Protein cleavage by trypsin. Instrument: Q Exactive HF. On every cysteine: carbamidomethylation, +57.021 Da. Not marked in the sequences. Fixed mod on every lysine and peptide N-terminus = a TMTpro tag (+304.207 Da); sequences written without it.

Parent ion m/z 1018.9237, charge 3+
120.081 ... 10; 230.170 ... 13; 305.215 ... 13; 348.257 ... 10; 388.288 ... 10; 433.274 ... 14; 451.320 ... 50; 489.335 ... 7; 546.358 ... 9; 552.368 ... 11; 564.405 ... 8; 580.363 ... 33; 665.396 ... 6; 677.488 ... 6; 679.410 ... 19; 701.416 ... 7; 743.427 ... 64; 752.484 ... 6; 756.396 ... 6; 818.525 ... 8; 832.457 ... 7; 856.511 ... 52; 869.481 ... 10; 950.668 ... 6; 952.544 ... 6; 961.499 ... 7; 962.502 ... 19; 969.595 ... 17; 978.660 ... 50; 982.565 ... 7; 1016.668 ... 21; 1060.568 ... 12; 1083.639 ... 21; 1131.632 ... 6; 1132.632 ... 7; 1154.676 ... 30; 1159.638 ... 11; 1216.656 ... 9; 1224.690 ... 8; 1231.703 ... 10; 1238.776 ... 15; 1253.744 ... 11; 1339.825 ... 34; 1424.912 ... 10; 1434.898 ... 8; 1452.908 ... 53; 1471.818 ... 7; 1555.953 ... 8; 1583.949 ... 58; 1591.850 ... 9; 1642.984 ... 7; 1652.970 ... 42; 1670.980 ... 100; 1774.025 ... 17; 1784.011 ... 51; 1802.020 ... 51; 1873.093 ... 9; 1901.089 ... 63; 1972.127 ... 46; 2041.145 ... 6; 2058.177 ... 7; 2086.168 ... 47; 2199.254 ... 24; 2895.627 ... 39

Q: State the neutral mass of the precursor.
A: The expression (m/z − 1.00728) × 3 evaluates to 3053.749 Da.

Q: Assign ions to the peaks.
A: 451.32: y1, 580.36: y2, 743.43: y3, 856.51: y4, 969.60: y5, 1083.64: y6, 1154.68: y7, 1253.74: y8, 1471.82: y10, 433.27: b1, 546.36: b2, 978.66: b3, 1238.78: b5, 1339.83: b6, 1452.91: b7, 1583.95: b8, 1670.98: b9, 1802.02: b10, 1901.09: b11, 1972.13: b12, 2086.17: b13, 2199.25: b14, 1434.90: b7-H2O, 1652.97: b9-H2O, 1784.01: b10-H2O, 950.67: a3, 1424.91: a7, 1555.95: a8, 1642.98: a9, 1774.03: a10, 1873.09: a11, 2058.18: a13, 305.22: cleaved tag

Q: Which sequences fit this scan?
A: QIKPYTLMSMVANLLYEK (99%)
Probably co-isolated: ALPDMEVVGLNFSSATTPELLLK (3+), giving 489.34: b2, 564.41: y2, 677.49: y3, 701.42: b4, 832.46: b5, 961.50: b6, 1016.67: y6, 1060.57: b7, 1159.64: b8, 1216.66: b9